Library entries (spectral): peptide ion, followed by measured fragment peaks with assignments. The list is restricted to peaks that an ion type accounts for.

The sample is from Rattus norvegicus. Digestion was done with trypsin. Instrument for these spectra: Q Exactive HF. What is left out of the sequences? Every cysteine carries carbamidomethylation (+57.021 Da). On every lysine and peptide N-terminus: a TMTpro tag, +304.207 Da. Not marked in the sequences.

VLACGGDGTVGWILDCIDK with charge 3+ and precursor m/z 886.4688
159.092	73	imm(W)
216.113	6	internal-GW-CO
244.108	20	internal-GW
305.214	7	cleaved tag
357.192	8	internal-GWI
389.149	9	internal-LDC
390.108	6	internal-CGGD
404.283	23	b_1
451.320	45	y_1
517.367	27	b_2
566.347	87	y_2
588.404	50	b_3
679.431	35	y_3
748.435	46	b_4
805.456	19	b_5
839.461	44	y_4
862.477	22	b_6
954.489	64	y_5
977.505	40	b_7
1034.526	26	b_8
1067.573	73	y_6
1107.579	14	a_9
1117.563	75	b_9-H2O
1135.574	65	b_9
1180.657	25	y_7
1216.631	42	b_10-H2O
1234.643	32	b_10
1273.653	22	b_11-H2O
1291.664	100	b_11
1366.736	6	y_8
1423.758	15	y_9
1449.749	9	a_12
1477.743	27	b_12
1590.826	8	b_13
Conf.: 99%

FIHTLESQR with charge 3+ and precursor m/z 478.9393
110.071	100	imm(H)
120.081	5	imm(F)
158.092	3	y_1-NH3
175.119	12	y_1
187.144	5	internal-TL-CO
215.139	3	internal-TL
216.098	3	internal-SQ
239.114	3	internal-HT
286.151	3	y_2-NH3
305.214	5	cleaved tag
373.183	4	y_3-NH3
390.210	13	y_3
424.288	10	a_1
452.283	54	b_1
519.252	19	y_4
537.372	9	a_2
565.367	57	b_2
632.336	31	y_5
674.431	3	a_3
702.426	13	b_3
715.374	5	y_6-H2O
733.384	55	y_6
785.463	9	b_4-H2O
803.473	7	b_4
852.432	27	y_7-H2O
870.443	20	y_7
965.516	7	y_8-H2O
983.526	5	y_8
Conf.: 99%

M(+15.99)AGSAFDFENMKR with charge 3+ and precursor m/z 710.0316
120.081	23	imm(F)
175.119	21	y_1
305.214	14	cleaved tag
674.380	13	b_5-CH4SO
852.505	24	y_4
936.475	46	b_7-CH4SO
1000.475	18	b_7
1128.616	100	y_6
1243.645	16	y_7
1390.718	17	y_8
1461.748	27	y_9
1605.801	39	y_11
1935.955	27	b_12-H2O
2128.081	68	precursor
Conf.: 99%